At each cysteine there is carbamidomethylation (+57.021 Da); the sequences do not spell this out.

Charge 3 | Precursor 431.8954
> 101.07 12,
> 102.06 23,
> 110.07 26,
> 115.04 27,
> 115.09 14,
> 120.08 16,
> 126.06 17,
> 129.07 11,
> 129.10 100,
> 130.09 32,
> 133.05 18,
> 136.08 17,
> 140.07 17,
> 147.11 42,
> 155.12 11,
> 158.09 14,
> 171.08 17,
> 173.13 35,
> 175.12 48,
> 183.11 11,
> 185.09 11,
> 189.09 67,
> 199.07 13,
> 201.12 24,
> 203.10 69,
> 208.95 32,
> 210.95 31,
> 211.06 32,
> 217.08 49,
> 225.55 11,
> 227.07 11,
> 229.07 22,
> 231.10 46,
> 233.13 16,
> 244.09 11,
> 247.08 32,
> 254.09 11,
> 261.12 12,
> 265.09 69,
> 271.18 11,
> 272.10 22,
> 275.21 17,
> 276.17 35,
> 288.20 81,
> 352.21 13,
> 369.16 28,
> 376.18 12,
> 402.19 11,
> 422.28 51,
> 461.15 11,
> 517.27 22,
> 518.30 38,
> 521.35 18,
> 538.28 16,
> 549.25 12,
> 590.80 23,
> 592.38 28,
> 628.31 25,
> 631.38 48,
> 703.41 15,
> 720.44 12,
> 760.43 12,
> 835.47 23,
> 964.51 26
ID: LSEEDQAVFKK
Match confidence: secure
Competing matches: nothing close
Modifications: none
Molecular formula: C57H92N14O20
Calculated mass: 1292.6612 Da
Precursor error: +2.4 ppm
Explained intensity: 33%
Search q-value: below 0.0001
Precursor neutral mass: 1292.664 Da
Assignments:
* 101.07 = imm Q
* 102.06 = imm E
* 120.08 = imm F
* 129.10 = y1-H2O
* 130.09 = y1-NH3
* 147.11 = y1
* 173.13 = a2
* 183.11 = b2-H2O
* 201.12 = b2
* 275.21 = y2
* 352.21 = y6-NH3^2
* 422.28 = y3
* 461.15 = int SEED
* 521.35 = y4
* 538.28 = y9-H2O^2
* 590.80 = y10^2
* 592.38 = y5
* 703.41 = y6-NH3
* 720.44 = y6
* 835.47 = y7
* 964.51 = y8

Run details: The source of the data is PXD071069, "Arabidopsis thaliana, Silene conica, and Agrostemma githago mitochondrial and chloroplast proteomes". Experimental condition: organism: Arabidopsis thaliana; strain: Col-0; material: purified chloroplasts from rosette leaves; time: about 9 weeks after sowing; medium: potting mix, short day (10 h light); extract: PreOmics iST lysis, S-trap tryptic digest. Proteins were digested with trypsin. Fragment spectra were generated by HCD and measured on Q Exactive HF.